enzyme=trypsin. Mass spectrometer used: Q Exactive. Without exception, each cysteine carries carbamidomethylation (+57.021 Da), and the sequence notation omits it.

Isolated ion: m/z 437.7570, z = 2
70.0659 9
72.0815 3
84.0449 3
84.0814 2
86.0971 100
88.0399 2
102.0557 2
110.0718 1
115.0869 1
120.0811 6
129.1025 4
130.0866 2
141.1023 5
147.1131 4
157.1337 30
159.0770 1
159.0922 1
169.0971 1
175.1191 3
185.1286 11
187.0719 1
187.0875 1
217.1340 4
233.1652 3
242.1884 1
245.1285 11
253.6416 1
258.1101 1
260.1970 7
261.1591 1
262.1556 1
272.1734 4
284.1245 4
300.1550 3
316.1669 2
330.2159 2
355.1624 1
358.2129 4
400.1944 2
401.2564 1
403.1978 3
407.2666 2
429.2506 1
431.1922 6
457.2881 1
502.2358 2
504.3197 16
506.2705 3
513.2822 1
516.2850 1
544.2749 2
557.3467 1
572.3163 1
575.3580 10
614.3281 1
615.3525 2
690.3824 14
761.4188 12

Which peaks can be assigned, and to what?
147.1131 is y1, 260.1970 is y2, 407.2666 is y3, 504.3197 is y4, 575.3580 is y5, 690.3824 is y6, 761.4188 is y7, 185.1286 is b2, 300.1550 is b3, 129.1025 is y1-H2O, 130.0866 is y1-NH3, 242.1884 is y2-H2O, 157.1337 is a2, 141.1023 is int AP-CO, 159.0770 is int AD-CO, 169.0971 is int AP, 187.0719 is int AD, 217.1340 is int PF-CO, 233.1652 is int FI-CO, 245.1285 is int PF, 258.1101 is int ADA, 261.1591 is int FI, 284.1245 is int DAP, 316.1669 is int APF, 355.1624 is int ADAP, 358.2129 is int PFI, 429.2506 is int APFI, 431.1922 is int DAPF, 70.0659 is P immonium, 84.0814 is K-NH3 immonium, 86.0971 is L/I immonium, 88.0399 is D immonium, 120.0811 is F immonium

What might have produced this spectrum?
1) LADAPFIK (high, 99%)